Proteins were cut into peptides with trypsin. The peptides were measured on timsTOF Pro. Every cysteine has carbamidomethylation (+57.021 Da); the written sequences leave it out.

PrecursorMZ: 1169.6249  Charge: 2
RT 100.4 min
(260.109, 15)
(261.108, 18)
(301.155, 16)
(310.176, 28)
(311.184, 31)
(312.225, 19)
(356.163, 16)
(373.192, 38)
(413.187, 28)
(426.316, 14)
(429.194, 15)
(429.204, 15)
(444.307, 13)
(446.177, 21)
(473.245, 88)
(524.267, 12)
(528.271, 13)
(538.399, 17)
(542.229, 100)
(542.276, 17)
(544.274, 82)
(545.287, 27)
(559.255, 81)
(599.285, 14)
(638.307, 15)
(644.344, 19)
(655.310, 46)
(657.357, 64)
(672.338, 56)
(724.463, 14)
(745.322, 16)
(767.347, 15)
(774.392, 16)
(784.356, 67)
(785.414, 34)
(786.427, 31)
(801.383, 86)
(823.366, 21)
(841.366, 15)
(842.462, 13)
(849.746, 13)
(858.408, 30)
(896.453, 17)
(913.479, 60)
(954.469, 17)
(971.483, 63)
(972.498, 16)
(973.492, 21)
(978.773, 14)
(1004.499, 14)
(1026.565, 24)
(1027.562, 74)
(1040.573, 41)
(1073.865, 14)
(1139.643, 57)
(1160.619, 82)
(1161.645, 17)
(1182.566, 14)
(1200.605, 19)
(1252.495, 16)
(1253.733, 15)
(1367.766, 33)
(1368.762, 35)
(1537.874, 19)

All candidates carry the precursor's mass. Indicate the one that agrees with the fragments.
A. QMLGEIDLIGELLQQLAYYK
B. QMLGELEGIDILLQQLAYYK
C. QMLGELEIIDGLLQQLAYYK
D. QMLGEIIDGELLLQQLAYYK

B, sequence QMLGELEGIDILLQQLAYYK. Matches among the b and y ions: 12 for A, 17 for B, 15 for C and 12 for D.

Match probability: 99%
Explained peaks: 542.23 = b5-17 | 473.25 = y3 | 801.38 = b7 | 544.27 = y4 | 1160.62 = prec-18^2 | 559.26 = b5 | 784.36 = b7-17 | 657.36 = y5 | 971.48 = b9 | 913.48 = y7 | 1139.64 = y9 | 672.34 = b6 | 655.31 = b6-17 | 373.19 = b3 | 1368.76 = y11+i | 785.41 = y6 | 1367.77 = y11 | 858.41 = b8 | 310.18 = y2 | 413.19 = b4-17 | 1026.57 = y8 | 1537.87 = y13 | 644.34 = a6 | 954.47 = b9-17 | 896.45 = y7-17 | 356.16 = b3-17 | 841.37 = b8-17 | 260.11 = b2 | 1182.57 = b11-17